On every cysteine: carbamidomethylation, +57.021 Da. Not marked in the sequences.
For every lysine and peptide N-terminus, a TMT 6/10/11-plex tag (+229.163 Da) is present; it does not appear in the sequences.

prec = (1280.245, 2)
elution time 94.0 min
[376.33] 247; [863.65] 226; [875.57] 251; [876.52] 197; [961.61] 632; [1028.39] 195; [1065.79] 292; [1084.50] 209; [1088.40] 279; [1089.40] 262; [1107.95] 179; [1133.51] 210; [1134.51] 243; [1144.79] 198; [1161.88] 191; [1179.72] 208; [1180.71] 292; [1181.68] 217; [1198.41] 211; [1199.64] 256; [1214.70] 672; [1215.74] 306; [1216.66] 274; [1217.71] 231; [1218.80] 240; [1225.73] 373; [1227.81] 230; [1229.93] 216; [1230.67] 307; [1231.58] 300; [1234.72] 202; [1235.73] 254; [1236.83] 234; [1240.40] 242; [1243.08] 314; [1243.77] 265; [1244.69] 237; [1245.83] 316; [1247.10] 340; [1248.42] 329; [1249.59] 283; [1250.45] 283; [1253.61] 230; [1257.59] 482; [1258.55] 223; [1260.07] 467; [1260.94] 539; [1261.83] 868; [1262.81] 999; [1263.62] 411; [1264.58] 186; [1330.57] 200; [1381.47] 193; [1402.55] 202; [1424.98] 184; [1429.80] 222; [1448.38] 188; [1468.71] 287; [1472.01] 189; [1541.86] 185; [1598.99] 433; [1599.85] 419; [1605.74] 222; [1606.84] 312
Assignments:
1088.40  y_9
1541.86  y_13
1598.99  y_14
961.61  b_6
1230.67  b_9
1472.01  b_11
1199.64  y_10-NH3
1231.58  b_9 isotope
1599.85  y_14 isotope
Candidate: YQVLLDGLVLQGLYQLLEPR (prob. 90%)
PTMs: only the fixed ones; Chemical formula: C117[13C]4H196N27[15N]O32; Monoisotopic mass: 2558.4675 Da; Protein: V-type proton ATPase subunit E 1 (Atp6v1e1, P50518); Location: 112-131; Precursor neutral mass: 2558.475 Da

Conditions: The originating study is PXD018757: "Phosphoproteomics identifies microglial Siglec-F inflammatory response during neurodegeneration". The sample under study is from Mus musculus. Urea lysis, trypsin digestion, TMT 6/10-plex labelling, pTyr IP plus IMAC, pSer/pThr motif IP, high-pH fractionation, Fe-NTA; nanoLC-MS/MS on Q Exactive Plus/HF-X Orbitrap, HCD. Experimental condition: method: TMT labelled, phosphopeptide enrichment, LC-MS/MS. The digestion used trypsin. Fragmentation by CID. The fragment scans are low resolution (about ±0.5 m/z).